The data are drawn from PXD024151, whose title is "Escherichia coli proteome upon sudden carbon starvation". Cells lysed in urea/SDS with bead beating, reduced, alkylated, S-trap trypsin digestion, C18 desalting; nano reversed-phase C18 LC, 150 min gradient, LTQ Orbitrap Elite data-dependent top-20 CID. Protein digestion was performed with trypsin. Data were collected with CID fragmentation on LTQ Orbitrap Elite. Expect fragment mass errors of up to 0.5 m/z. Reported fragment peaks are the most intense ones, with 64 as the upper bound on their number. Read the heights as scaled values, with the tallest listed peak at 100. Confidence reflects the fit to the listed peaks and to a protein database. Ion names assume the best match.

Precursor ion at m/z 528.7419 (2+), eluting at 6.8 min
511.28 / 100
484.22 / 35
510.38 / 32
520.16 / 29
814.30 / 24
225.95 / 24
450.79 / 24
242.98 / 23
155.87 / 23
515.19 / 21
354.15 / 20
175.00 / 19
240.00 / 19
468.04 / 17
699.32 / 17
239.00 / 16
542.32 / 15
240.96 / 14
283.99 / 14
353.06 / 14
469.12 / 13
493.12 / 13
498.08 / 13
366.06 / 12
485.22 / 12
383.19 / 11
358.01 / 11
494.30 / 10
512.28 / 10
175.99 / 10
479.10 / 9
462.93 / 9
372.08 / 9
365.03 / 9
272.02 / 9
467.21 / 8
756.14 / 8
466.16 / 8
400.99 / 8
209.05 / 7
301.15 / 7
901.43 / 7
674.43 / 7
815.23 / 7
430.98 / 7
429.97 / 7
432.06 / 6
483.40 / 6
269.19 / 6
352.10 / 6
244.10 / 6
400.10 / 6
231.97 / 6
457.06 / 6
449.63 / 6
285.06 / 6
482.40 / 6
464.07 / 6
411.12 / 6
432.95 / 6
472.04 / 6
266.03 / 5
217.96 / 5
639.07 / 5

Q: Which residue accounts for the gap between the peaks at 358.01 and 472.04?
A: Between the peaks lies a gap of 114.03, matching asparagine (N), for which the residue mass is 114.04.

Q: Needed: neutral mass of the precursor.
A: Mass (neutral) 1055.469 Da, computed as (m/z − 1.00728) × 2.

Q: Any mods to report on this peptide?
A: No, none to report.

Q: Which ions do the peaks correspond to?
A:
814.30	y7
225.95	b2-NH3
242.98	b2
155.87	y1
699.32	y6
283.99	y2
498.08	y4
366.06	y3-NH3
383.19	y3
358.01	b3
365.03	y3-H2O
756.14	b7-NH3
901.43	b8
815.23	y7+i
472.04	b4
266.03	y2-H2O

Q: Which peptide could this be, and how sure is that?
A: NQDNSDVKH, 99%

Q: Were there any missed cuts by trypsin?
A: 1 missed: after K8.